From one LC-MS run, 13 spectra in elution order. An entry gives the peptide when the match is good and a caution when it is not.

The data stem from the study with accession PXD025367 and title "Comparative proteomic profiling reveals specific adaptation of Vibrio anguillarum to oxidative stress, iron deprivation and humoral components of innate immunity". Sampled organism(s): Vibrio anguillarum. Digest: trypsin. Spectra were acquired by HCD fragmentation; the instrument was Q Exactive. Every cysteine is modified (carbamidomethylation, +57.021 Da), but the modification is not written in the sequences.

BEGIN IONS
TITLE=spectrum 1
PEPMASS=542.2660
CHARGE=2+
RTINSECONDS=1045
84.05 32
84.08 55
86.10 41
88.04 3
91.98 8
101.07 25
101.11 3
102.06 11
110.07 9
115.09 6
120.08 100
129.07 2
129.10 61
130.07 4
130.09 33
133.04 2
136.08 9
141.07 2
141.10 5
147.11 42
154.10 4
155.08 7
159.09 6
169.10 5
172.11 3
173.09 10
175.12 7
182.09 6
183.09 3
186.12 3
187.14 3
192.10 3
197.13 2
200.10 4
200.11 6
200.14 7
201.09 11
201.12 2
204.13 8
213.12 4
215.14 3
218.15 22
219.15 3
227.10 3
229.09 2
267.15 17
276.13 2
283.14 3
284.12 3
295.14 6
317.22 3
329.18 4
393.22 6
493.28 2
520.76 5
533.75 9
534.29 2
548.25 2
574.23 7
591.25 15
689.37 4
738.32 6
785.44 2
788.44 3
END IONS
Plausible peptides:
  (+43.01)-RFEDFQAK - 85%
Mods: carbamylation on the N-terminus; Stretches of unproven order: F2-D4
Fragment assignments: imm(F) 120.08 | y1-H2O 129.10 | imm(K-NH3) 84.08 | y1 147.11 | y1-NH3 130.09 | imm(E-H2O) 84.05 | imm(Q) 101.07 | y2 218.15 | b4 591.25 | imm(E) 102.06 | prec-NH3(2+) 533.75 | b4-NH3 574.23 | y2-H2O 200.14 | b5 738.32 | b1 200.11 | y3-NH3 329.18 | imm(K) 101.11 | imm(D) 88.04 | y4 493.28 | y2-NH3 201.12

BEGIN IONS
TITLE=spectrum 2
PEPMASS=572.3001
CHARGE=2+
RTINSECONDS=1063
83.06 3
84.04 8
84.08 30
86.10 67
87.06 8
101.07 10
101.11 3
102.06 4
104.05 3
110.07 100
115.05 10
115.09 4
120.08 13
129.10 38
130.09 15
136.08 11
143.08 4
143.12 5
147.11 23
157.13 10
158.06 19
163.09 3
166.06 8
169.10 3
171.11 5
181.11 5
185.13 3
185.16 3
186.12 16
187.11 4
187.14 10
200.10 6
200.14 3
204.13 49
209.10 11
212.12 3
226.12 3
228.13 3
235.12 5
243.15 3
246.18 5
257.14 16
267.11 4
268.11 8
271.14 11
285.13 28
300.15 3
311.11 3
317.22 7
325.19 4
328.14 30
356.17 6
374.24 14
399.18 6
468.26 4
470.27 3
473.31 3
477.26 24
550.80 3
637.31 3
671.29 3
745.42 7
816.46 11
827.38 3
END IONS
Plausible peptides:
  (+43.01)-FHAGTNVGIGK - 90%
Mods: carbamylation on the N-terminus; Stretches of unproven order: G4-N6
Fragment assignments: imm(H) 110.07 | imm(L/I) 86.10 | y2 204.13 | y1-H2O 129.10 | b2 328.14 | imm(K-NH3) 84.08 | y10(2+) 477.26 | y1 147.11 | y2-H2O 186.12 | y1-NH3 130.09 | y4 374.24 | imm(F) 120.08 | internal NVG 271.14 | internal HA 209.10 | y9 816.46 | imm(N) 87.06 | y8 745.42 | y3 317.22 | b3 399.18 | internal GI-CO 143.12 | internal GI 171.11 | internal HA-CO 181.11 | y2-NH3 187.11 | y10-H2O(2+) 468.26 | a2 300.15 | internal GIG 228.13 | b6 671.29 | a1 163.09 | b8 827.38 | y5 473.31 | imm(K) 101.11

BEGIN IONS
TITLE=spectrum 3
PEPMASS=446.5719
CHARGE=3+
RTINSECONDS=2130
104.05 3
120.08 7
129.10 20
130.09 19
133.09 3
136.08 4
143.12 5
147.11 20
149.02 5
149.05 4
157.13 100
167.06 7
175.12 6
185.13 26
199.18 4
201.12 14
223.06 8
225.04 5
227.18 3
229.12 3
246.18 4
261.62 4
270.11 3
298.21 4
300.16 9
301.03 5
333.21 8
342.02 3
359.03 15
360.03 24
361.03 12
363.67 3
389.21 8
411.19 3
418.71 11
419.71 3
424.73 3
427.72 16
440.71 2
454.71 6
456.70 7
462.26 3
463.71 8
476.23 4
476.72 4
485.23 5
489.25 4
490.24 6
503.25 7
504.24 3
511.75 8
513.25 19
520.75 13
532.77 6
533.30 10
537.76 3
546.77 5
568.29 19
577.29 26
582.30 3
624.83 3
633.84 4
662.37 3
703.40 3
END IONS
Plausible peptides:
  AILADLGIAESVK with a calcium ion in place of two protons (+37.947 Da); the site is not settled - 90%
Fragment assignments: a2 157.13 | b2 185.13 | y11(2+) 577.29 | y1-H2O 129.10 | y1 147.11 | y11-H2O(2+) 568.29 | y1-NH3 130.09 | y10(2+) 520.75 | y5 533.30 | y10-H2O(2+) 511.75 | y3 333.21 | y9(2+) 485.23 | y9-NH3(2+) 476.72 | internal IL-CO 199.18 | b3 298.21 | y2 246.18 | y12(2+) 633.84 | y9-H2O(2+) 476.23 | y4 462.26 | y12-H2O(2+) 624.83 | y7 703.40 | internal IL 227.18

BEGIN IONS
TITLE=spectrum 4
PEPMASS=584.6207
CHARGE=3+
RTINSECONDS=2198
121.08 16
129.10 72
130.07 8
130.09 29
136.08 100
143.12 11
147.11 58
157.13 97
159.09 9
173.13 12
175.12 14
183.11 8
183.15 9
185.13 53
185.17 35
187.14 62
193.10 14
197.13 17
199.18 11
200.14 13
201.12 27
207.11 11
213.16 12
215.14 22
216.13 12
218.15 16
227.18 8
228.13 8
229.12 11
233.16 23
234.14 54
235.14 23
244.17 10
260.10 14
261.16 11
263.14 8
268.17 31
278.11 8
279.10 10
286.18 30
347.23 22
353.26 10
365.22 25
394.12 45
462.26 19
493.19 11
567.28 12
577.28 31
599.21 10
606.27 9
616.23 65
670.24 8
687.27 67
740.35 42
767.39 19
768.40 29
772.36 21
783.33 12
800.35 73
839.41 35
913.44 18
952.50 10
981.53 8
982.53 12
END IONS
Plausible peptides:
  (+43.01)-DRGEDALIVYDDLSK - 85%
Mods: carbamylation on the N-terminus; Stretches of unproven order: D1-D5
Fragment assignments: imm(Y) 136.08 | internal AL-CO 157.13 | b7 800.35 | y1-H2O 129.10 | b6 687.27 | b5 616.23 | y1 147.11 | y2 234.14 | internal AL 185.13 | internal YDD 394.12 | y6 740.35 | y7 839.41 | internal IV-CO 185.17 | y5 577.28 | y1-NH3 130.09 | internal LS 201.12 | internal VY-CO 235.14 | y3 347.23 | a7 772.36 | y4 462.26 | b8 913.44 | internal LS-CO 173.13 | b7-NH3 783.33 | internal IV 213.16 | y2-H2O 216.13 | internal VYDD 493.19 | internal DL 229.12 | internal LI-CO 199.18 | b5-NH3 599.21 | y8 952.50 | internal YD 279.10 | internal VY 263.14 | b6-NH3 670.24 | internal LS-H2O 183.11 | internal LI 227.18

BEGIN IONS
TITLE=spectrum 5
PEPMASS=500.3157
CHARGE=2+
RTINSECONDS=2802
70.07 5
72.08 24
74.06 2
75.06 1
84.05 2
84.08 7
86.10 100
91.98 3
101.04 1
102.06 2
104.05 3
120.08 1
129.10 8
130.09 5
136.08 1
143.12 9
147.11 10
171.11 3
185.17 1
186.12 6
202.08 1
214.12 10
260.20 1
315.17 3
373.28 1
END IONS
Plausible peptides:
  (+43.01)-GIVNSILIK - 85%
Mods: carbamylation on the N-terminus; Stretches of unproven order: V3-I6
Fragment assignments: imm(L/I) 86.10 | imm(V) 72.08 | b2 214.12 | y1 147.11 | y1-H2O 129.10 | imm(K-NH3) 84.08 | a2 186.12 | y1-NH3 130.09 | internal NSI 315.17 | b1 101.04 | y2 260.20 | y3 373.28 | internal NS 202.08

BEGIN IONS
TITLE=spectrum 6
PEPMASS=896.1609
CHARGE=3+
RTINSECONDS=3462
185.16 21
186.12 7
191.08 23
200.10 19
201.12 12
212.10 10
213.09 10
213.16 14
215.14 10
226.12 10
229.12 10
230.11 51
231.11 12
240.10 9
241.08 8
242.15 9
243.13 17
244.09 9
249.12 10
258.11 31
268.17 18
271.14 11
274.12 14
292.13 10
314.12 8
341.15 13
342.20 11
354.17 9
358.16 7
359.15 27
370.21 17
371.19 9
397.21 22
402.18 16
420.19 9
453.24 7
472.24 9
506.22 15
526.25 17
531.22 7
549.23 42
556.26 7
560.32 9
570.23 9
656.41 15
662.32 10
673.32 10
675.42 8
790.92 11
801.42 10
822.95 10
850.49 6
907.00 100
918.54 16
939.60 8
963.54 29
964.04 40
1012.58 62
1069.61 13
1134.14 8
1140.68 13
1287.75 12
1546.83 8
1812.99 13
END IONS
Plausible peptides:
  (+43.01)-FTQELVIPAVEEFKPLLEEQKR - 85%
Mods: carbamylation on the N-terminus; Stretches of unproven order: P8-A9, V10-E12, P15-E18, E19-R22
Fragment assignments: y15(2+) 907.00 | y8 1012.58 | b4 549.23 | y16(2+) isotope 964.04 | y16(2+) 963.54 | internal TQE 359.15 | b1 191.08 | internal PAVE 397.21 | internal PAV 268.17 | internal PAVEE 526.25 | b3-H2O 402.18 | b2-H2O 274.12 | y18(2+) 1069.61 | y15 1812.99 | y9 1140.68 | internal TQE-H2O 341.15 | y10 1287.75 | internal ELV 342.20 | b5 662.32 | b2 292.13 | internal PAVEEF 673.32 | y13(2+) 822.95 | y4 560.32 | b3 420.19 | internal TQEL 472.24 | internal QEL 371.19 | y19(2+) 1134.14 | internal VEE 358.16 | b4-H2O 531.22

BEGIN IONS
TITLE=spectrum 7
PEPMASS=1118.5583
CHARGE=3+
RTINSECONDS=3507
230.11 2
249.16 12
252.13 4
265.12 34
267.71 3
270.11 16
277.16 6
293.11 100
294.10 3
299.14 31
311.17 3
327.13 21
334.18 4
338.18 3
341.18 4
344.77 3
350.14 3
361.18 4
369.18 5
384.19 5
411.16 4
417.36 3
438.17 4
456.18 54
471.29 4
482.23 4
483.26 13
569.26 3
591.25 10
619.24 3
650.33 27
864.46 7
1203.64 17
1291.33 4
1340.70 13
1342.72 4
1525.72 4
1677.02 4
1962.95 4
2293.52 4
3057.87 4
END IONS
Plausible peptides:
  YEYYIGPGDVLNITIWDHPELTIPAGSYR as its M+1 isotope - 80%
  YEYYIGPGDVLN(+0.98)ITIWDHPELTIPAGSYR - 5%
Either deamidation, or the instrument picked a heavier isotope.
Fragment assignments (best match): b2 293.11 | b3 456.18 | a2 265.12 | internal YY-CO 299.14 | y6 650.33 | internal YY 327.13 | y11 1203.64 | internal PGD 270.11 | y12 1340.70 | internal YI-CO 249.16 | a4 591.25 | y8 864.46 | internal YI 277.16 | internal PGDV 369.18 | y4 482.23 | b3-H2O 438.17 | internal YIG 334.18 | b4 619.24 | internal EYYI 569.26 | y2 338.18

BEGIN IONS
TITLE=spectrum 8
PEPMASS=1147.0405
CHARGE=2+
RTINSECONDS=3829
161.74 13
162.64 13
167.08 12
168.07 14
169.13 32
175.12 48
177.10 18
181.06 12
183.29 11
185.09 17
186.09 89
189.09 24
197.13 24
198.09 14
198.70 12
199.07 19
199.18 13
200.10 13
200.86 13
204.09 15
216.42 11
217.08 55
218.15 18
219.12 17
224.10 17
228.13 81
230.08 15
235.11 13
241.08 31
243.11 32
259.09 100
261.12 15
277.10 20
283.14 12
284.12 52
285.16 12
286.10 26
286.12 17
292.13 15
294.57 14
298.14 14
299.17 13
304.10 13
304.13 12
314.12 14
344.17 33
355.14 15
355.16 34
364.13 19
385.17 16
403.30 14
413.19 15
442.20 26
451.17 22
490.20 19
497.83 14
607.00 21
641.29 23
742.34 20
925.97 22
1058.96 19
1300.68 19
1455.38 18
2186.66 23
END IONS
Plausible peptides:
  GPSAEQATDNLAALLNAGFSSEE as its M+1 isotope - 90%
Mods: none; Stretches of unproven order: G1-E5, Q6-A7, D9-F19
Fragment assignments: y2-H2O 259.09 | b5 442.20 | b7 641.29 | y4 451.17 | b8 742.34 | y2 277.10 | y3 364.13 | b3-H2O 224.10

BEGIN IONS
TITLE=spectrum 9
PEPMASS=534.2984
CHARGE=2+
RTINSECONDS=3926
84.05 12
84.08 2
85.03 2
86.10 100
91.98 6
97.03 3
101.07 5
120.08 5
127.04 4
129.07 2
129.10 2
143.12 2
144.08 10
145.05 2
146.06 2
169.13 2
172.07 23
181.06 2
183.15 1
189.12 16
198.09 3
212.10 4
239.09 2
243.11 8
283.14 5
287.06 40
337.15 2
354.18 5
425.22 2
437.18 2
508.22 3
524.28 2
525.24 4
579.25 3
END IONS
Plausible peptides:
  (+43.01)-QAPNAALGLLG - 40%
Fragment assignments: imm(L/I) 86.10 | b1 172.07 | y2 189.12 | imm(Q-NH3) 84.05 | a1 144.08 | b2 243.11 | imm(Q) 101.07 | internal APN 283.14 | internal APNA 354.18 | internal PN 212.10 | b5 525.24 | b5-NH3 508.22 | b6-NH3 579.25 | b4-NH3 437.18 | internal PNAALG 524.28

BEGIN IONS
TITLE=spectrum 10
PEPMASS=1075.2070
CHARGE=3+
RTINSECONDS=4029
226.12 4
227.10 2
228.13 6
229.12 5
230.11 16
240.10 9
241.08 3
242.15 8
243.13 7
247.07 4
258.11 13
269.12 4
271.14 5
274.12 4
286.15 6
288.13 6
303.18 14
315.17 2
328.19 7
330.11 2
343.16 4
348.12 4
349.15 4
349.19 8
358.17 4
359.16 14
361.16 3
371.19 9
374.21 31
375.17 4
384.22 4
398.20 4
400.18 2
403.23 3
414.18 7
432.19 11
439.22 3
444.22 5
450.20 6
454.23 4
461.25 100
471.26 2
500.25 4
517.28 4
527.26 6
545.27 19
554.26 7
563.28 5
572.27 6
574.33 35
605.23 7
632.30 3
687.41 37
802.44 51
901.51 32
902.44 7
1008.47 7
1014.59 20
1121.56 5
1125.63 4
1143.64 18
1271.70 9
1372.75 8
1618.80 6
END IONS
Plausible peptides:
  GSFGTISNGVIEQSNIDMTQELVDLISAQR as its M+1 isotope - 95%
Mods: none; Stretches of unproven order: G1-G4, S7-I16, D17-M18, Q29-R30
Fragment assignments: y4 461.25 | y7 802.44 | y6 687.41 | y5 574.33 | y8 901.51 | y3 374.21 | y9 1014.59 | b6-H2O 545.27 | y10 1143.64 | internal TQ 230.11 | y2 303.18 | internal TQE 359.16 | internal EQ 258.11 | b5-H2O 432.19 | y11 1271.70 | internal EQ-H2O 240.10 | internal IEQ 371.19 | y12 1372.75 | internal IE 243.13 | internal LVD 328.19 | b10-H2O 902.44 | y14 1618.80 | b5 450.20 | y2-NH3 286.15 | internal NI 228.13 | internal ID 229.12 | b6 563.28 | y4-NH3 444.22 | internal NGV 271.14 | b3-H2O 274.12 | internal DM 247.07 | internal NGVI 384.22 | internal SNGV 358.17 | internal DMT 348.12 | y10-H2O 1125.63 | internal NID 343.16 | b4 349.15 | b7-H2O 632.30 | internal MTQ 361.16 | internal ISN 315.17 | internal DMT-H2O 330.11

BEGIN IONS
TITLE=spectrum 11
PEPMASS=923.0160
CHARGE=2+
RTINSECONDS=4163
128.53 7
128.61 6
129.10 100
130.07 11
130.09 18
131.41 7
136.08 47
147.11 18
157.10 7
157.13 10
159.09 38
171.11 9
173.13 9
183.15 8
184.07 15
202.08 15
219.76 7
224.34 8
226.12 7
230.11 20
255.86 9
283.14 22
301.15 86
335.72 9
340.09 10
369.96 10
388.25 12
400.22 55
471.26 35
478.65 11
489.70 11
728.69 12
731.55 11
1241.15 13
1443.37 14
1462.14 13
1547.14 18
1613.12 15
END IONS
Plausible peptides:
  (+43.01)-GTVVAIENGFVLVDAGLK - 40%
Fragment assignments: y1-H2O 129.10 | b3 301.15 | b4 400.22 | b5 471.26 | b3-H2O 283.14 | y1 147.11 | y1-NH3 130.09 | b2 202.08 | b2-H2O 184.07 | y4 388.25

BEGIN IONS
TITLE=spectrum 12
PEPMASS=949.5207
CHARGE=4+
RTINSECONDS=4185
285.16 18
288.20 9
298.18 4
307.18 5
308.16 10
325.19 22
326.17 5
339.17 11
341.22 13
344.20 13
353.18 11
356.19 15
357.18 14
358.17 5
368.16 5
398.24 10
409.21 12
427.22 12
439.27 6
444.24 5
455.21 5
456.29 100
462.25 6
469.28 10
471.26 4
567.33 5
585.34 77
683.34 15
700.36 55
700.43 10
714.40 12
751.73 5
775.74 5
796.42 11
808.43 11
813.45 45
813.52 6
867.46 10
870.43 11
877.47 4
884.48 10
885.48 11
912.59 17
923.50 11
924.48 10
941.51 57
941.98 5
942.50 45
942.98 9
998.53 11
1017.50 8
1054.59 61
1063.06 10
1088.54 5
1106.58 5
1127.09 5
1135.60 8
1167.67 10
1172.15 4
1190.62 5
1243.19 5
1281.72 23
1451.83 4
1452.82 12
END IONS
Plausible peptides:
  QTITQQLAFALRDEVADLQQAGINIIQIDEPAIR as its M+3 isotope - 90%
Mods: none; Stretches of unproven order: Q1-T4, A8-E14, V15-Q20, G22-I23, Q27-D29, P31-A32, I33-R34
Fragment assignments: y4 456.29 | y5 585.34 | y9 1054.59 | y8 941.51 | b6 700.36 | b7 813.45 | y11 1281.72 | b3-H2O 325.19 | internal GIN 285.16 | b6-NH3 683.34 | internal AGIN 356.19 | internal DLQ 357.18 | internal INI 341.22 | y13 isotope 1452.82 | b4-NH3 427.22 | b14(2+) 808.43 | y8-H2O 923.50 | b7-NH3 796.42 | b18-H2O(2+) 998.53 | y8-NH3 924.48 | b19-NH3(2+) 1063.06 | internal GINI 398.24 | y10 1167.67 | internal NIIQ 469.28 | b8-NH3 867.46 | y2 288.20 | b20(2+) 1135.60 | y4-NH3 439.27 | y8-H2O(2+) 462.25 | b20-NH3(2+) 1127.09 | internal TQQ 358.17 | b3-NH3 326.17 | b17-H2O(2+) 941.98 | b22-H2O(2+) 1190.62 | b4 444.24 | y5-H2O 567.33 | internal IDEP 455.21 | y13 1451.83 | y8(2+) 471.26

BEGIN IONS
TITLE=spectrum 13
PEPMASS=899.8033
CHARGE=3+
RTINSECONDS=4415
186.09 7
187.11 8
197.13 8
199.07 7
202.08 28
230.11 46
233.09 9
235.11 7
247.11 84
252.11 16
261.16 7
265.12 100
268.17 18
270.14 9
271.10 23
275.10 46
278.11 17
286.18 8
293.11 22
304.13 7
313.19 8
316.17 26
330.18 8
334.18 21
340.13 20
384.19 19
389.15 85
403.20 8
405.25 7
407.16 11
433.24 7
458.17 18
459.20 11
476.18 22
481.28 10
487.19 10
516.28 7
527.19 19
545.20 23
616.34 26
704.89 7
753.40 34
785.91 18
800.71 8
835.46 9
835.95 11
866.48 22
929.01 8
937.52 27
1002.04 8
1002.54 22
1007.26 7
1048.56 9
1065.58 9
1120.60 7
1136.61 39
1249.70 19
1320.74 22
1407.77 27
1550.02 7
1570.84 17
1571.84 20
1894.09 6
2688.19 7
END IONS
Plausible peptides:
  EYNSSIFSVVYSAIAQALHNAGNLK as its M+1 isotope - 90%
Mods: none; Stretches of unproven order: E1-Y2, S4-I6, F7-V9, N20-K25
Fragment assignments: a2 265.12 | b3-H2O 389.15 | b2-H2O 275.10 | y11 1136.61 | y7 753.40 | internal NS 202.08 | y9 937.52 | y14 1407.77 | internal FSV-H2O 316.17 | y6 616.34 | y19(2+) isotope 1002.54 | y8 866.48 | y13 1320.74 | b2 293.11 | b4-H2O 476.18 | internal FSV 334.18 | y15 isotope 1571.84 | y12 1249.70 | y15(2+) 785.91 | internal SVV-H2O 268.17 | internal YN 278.11 | y15 1570.84 | internal HN 252.11 | y16(2+) isotope 835.95 | b3 407.16 | y16(2+) 835.46 | y10-NH3 1048.56 | y10 1065.58 | internal SVV 286.18 | internal IAQ 313.19 | internal SV 187.11 | y19(2+) 1002.04 | internal FS 235.11 | internal IF 261.16 | internal FSVV 433.24 | internal NA 186.09